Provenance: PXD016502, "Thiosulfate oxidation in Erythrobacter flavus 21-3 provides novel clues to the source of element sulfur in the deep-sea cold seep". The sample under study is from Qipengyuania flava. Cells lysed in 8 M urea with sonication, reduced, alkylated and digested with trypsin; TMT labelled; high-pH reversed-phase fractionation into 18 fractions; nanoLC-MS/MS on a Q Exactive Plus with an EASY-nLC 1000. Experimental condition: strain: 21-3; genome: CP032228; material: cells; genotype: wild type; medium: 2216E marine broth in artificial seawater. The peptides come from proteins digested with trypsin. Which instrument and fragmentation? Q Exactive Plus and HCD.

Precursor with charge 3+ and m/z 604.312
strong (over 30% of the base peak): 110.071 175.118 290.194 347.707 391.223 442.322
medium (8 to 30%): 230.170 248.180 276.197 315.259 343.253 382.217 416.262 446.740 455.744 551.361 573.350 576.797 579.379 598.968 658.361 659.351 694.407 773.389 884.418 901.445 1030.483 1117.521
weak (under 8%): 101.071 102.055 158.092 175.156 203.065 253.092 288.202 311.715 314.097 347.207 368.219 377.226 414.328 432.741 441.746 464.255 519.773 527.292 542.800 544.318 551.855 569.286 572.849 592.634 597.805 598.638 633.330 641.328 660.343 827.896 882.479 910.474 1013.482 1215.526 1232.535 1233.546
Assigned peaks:
y1 +R 175.118
y2 +L 288.202
y3 +Q 416.262
y4 +Q 544.318
y5 +N 658.361
y6 +D 773.389
y7 +Q 901.445
y8 +E 1030.483
y9 +S 1117.521
b1 +[TMT6plex]-L 343.253
b2 +V 442.322
b3 +H 579.379
b3++ 290.194
b4 +D 694.407
b4++ 347.707
b5++ +S 391.223
b6 +E 910.474
b6++ 455.744
b7++ +Q 519.773
y1-NH3 158.092
y4-NH3 527.292
y7-NH3 884.418
y10-NH3 1215.526
b5-H2O++ 382.217
b6-H2O++ 446.740
a1 315.259
a2 414.328
precursor-NH3+++ 598.638
int DS 203.065
int HD 253.092
immonium Q 101.071
immonium E 102.055
immonium H 110.071
cleaved tag 230.170
precursor-NH3+++ iso1 598.968
Interpretation: [TMT6plex]-LVHDSEQDNQQLR (99%)
Modifications: a TMT 6/10/11-plex tag on the N-terminus
Monoisotopic mass: 1809.9172 Da
Backbone bonds with an ion: 12 of 12
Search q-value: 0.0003
Species: Qipengyuania flava